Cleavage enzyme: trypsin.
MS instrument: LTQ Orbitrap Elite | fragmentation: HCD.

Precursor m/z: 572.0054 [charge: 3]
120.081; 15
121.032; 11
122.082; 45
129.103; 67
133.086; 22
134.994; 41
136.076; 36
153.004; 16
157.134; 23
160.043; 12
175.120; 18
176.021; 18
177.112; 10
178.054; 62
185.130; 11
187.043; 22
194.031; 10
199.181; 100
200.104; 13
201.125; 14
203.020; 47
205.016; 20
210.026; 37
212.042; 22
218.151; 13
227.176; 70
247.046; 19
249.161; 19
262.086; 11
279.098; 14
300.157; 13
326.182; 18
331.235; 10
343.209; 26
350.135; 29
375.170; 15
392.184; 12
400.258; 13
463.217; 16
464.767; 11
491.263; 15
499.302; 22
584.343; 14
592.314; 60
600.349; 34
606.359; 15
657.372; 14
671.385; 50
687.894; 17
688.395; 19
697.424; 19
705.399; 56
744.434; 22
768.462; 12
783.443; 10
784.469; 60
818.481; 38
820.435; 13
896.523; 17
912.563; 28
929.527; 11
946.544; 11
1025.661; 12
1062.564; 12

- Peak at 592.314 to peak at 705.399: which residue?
  Observed difference: 113.085. Matching residue: leucine or isoleucine (L/I). Residue mass: 113.084.

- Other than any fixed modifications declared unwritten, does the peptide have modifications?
  Yes. To be listed: carbamidomethylation on C13.

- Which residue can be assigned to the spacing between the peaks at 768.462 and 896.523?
  Observed 128.061, residue mass 128.059, matched to glutamine (Q).

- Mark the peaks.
  y1-H2O at 129.103, b2 at 201.125, y2 at 218.151, b5(2+) at 249.161, y3 at 331.235, internal ITC(+57.02) at 375.170, b4 at 400.258, y8-H2O(2+) at 464.767, y4 at 491.263, b6 at 584.343, y5 at 592.314, y11-H2O(2+) at 600.349, b7 at 697.424, y6 at 705.399, b8 at 768.462, y7 at 818.481, b9 at 896.523, y8-NH3 at 929.527, y8 at 946.544

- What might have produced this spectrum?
  LSKAPSLAQLITC(+57.02)LAK, 0.99

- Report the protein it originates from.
  IQ domain-containing protein N (Iqcn, A0A1D5RMD1), residues 782 to 797.